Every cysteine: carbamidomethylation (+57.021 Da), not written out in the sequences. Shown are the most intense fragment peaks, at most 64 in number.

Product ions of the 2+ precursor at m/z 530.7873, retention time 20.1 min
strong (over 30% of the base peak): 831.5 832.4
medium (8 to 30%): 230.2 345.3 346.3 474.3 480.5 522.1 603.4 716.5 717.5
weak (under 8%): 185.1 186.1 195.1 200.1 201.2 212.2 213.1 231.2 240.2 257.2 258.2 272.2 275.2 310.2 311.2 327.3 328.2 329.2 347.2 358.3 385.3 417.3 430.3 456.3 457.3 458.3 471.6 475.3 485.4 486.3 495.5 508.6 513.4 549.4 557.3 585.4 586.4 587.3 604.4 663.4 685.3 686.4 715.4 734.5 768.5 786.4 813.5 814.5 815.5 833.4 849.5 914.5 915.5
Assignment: TKDIEGAAQK (confidence 0.99)
Formula: C44H77N13O17; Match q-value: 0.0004; Precursor neutral mass: 1059.560 Da; Residues whose order the peaks leave open: none
Peak identities:
275.2	y2 +QK
346.3	y3 +A
417.3	y4 +A
474.3	y5 +G
603.4	y6 +E
716.5	y7 +I
831.5	y8 +D
480.5	y9 2+ +K
230.2	b2 +TK
345.3	b3 +D
458.3	b4 +I
587.3	b5 +E
715.4	b7 +GA
786.4	b8 +A
914.5	b9 +Q
257.2	y2-H2O
258.2	y2-NH3
456.3	y5-H2O
457.3	y5-NH3
585.4	y6-H2O
813.5	y8-H2O
814.5	y8-NH3
212.2	b2-H2O
213.1	b2-NH3
327.3	b3-H2O
768.5	b8-H2O
430.3	a4
522.1	parent-H2O 2+
475.3	y5 iso1
604.4	y6 iso1
717.5	y7 iso1
815.5	y8-NH3 iso1
832.4	y8 iso1

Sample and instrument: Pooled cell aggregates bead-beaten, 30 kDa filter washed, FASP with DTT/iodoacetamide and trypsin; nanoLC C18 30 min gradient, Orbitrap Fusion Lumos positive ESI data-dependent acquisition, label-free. The sample: organism: enrichment culture (Acetobacterium wieringae and Comamonas sp.); material: cells; medium: H2/bicarbonate minimal medium; treatment: isoprene; time: 10 days. Protein cleavage by trypsin. Data were collected with HCD fragmentation on Orbitrap Fusion Lumos. Expect fragment mass errors of up to 0.5 m/z.